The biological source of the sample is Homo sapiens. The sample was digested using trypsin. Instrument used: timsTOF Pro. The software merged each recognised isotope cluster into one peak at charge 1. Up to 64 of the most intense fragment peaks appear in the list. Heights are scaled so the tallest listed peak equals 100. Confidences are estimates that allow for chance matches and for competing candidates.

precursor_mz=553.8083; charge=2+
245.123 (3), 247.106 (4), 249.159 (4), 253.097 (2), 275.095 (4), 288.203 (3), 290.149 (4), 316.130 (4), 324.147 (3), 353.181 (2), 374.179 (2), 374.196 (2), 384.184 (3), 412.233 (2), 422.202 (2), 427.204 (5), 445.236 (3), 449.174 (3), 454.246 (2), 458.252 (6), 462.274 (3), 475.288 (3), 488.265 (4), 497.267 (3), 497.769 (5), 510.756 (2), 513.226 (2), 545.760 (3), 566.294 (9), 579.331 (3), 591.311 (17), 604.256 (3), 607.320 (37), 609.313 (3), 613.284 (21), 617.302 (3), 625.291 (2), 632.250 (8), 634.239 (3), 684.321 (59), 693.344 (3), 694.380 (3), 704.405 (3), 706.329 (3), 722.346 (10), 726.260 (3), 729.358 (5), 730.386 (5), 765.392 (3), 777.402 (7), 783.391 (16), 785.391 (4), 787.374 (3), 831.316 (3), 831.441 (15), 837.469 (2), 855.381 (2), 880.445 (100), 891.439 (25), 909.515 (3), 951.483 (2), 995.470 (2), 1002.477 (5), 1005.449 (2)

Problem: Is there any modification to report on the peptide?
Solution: Yes. Modification list: deamidation on N8.

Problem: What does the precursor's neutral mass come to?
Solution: Subtract 1.00728 from the m/z and multiply the result by 2: 1105.602 Da.

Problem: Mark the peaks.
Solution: 290.149 y2 +N(deam)R, 427.204 y3 +H, 613.284 y4 +W, 684.321 y5 +A, 783.391 y6 +V, 880.445 y7 +P, 497.267 y8++ +L, 324.147 internal WH, 454.246 internal PVAW, 706.329 internal PVAWHN(deam)

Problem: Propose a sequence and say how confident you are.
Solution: ILPVAWHN(deam)R [99%]

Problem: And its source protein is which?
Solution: Lactadherin (MFGE8, Q08431), residues 369 to 377.

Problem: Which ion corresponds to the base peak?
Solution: For m/z 880.445, the assignment is y7: the last 7 residues (PVAWHNR), charge 1+.

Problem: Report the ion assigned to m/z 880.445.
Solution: Ion: y7. m/z: 880.445. Corresponds to the last 7 residues (PVAWHNR), charge 1+.